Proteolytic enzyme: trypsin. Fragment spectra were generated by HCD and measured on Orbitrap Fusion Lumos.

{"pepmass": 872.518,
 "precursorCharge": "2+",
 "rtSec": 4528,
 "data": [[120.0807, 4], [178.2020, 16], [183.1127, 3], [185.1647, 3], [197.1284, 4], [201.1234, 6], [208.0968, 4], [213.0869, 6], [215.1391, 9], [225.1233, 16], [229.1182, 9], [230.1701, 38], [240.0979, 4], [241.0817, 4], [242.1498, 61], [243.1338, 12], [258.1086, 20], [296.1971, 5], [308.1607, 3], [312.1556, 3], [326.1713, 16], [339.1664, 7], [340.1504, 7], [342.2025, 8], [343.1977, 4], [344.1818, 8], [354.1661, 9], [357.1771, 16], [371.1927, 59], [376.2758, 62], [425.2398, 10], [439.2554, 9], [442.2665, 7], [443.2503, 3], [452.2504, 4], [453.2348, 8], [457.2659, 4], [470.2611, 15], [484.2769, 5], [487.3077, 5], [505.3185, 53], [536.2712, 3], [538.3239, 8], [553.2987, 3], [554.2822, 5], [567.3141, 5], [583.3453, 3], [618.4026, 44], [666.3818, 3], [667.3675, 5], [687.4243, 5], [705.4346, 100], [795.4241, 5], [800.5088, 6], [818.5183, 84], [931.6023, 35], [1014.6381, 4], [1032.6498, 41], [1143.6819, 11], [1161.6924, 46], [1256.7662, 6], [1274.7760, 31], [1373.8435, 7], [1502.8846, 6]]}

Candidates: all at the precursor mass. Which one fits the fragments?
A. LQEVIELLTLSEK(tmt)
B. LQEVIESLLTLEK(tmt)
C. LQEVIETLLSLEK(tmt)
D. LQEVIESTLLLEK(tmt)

C
How many b and y ions does each candidate match? 13 for A, 13 for B, 16 for C and 13 for D.

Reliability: 0.99
Peak assignments: y1 = 376.2758, y2 = 505.3185, y3 = 618.4026, y4 = 705.4346, y5 = 818.5183, y6 = 931.6023, y7 = 1032.6498, y8 = 1161.6924, y9 = 1274.7760, y10 = 1373.8435, y10++ = 687.4243, y11 = 1502.8846, b2 = 242.1498, b3 = 371.1927, b4 = 470.2611, b5 = 583.3453, y2-H2O = 487.3077, y5-H2O = 800.5088, y7-H2O = 1014.6381, y8-H2O = 1143.6819, y9-H2O = 1256.7662, b2-NH3 = 225.1233, b3-NH3 = 354.1661, b4-H2O = 452.2504, b4-NH3 = 453.2348, b7-H2O = 795.4241, a3 = 343.1977, a4 = 442.2665, internal LS-H2O = 183.1127, internal TL-H2O = 197.1284, internal LS = 201.1234, internal TL = 215.1391, internal EV = 229.1182, internal QE-H2O = 240.0979, internal IE = 243.1338, internal QE = 258.1086, internal IET-H2O = 326.1713, internal QEV-H2O = 339.1664, internal EVI = 342.2025, internal IET = 344.1818, internal QEV = 357.1771, internal VIET = 443.2503, internal IETL = 457.2659, intact tag = 230.1701